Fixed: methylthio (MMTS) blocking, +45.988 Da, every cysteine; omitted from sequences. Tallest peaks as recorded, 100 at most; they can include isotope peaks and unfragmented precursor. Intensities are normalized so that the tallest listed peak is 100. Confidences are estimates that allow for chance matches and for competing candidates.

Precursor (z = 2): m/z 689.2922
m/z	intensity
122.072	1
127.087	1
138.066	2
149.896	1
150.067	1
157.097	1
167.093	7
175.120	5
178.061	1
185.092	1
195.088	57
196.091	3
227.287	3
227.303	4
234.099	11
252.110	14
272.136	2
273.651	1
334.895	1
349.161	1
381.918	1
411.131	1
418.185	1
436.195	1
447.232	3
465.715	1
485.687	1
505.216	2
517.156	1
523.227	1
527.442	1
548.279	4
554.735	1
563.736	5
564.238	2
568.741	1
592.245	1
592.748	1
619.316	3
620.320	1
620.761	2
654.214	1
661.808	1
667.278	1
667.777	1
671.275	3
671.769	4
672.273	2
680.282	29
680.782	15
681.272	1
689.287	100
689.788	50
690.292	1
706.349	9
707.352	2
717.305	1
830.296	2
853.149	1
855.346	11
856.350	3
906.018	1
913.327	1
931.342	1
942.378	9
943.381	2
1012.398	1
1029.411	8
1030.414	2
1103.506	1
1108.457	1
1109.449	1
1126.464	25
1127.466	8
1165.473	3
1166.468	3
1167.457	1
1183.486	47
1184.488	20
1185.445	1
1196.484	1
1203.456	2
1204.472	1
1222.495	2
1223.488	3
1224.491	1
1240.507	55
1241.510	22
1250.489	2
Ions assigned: 157.097 is int PS-28; 167.093 is a2; 175.120 is y1; 185.092 is int PS; 195.088 is b2; 196.091 is b2 isotope; 234.099 is b3-18; 252.110 is b3; 272.136 is y2-17; 349.161 is b4; 418.185 is b5-18; 436.195 is b5; 447.232 is y4; 505.216 is b6-18; 523.227 is b6; 548.279 is y5; 554.735 is y11-18^2+; 563.736 is y11^2+; 564.238 is y11^2+ isotope; 592.245 is y12^2+; 592.748 is y12^2+ isotope; 619.316 is y6; 620.320 is y6 isotope; 620.761 is y13^2+; 654.214 is b7-18; 680.282 is precursor-18^2+; 680.782 is precursor-18^2+ isotope; 689.287 is precursor^2+; 689.788 is precursor^2+ isotope; 690.292 is precursor^2+ 2nd isotope; 706.349 is y7; 707.352 is y7 isotope; 830.296 is b9; 855.346 is y8; 856.350 is y8 isotope; 913.327 is b10-18; 931.342 is b10; 942.378 is y9; 943.381 is y9 isotope; 1029.411 is y10; 1030.414 is y10 isotope; 1108.457 is y11-18; 1126.464 is y11; 1127.466 is y11 isotope; 1165.473 is y12-18; 1166.468 is y12-17; 1183.486 is y12; 1184.488 is y12 isotope; 1185.445 is b13-18; 1203.456 is b13; 1222.495 is y13-18; 1223.488 is y13-17; 1224.491 is y13-17 isotope; 1240.507 is y13; 1241.510 is y13 isotope
Peptide: HGGPSSCSATGTNR, 90%
Modified residues: only the fixed ones; Calculated monoisotopic mass: 1376.5561 Da; Bond coverage: 11 of 13; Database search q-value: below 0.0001; Protein: Protease 1 (P15636); Measured neutral mass: 1376.570 Da; Termini: one end was not made by the enzyme; Stretches of unproven order: G11-N13

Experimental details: In terms of species, the sample is from Arabidopsis thaliana. Conditions of this sample: strain: Col-0; material: seedlings, 7-day-old; extract: streptavidin pull-down of biotinylated proteins, on-bead trypsin digest. Proteolysis: trypsin. MS2 spectra: HCD, acquired on Orbitrap Exploris 480.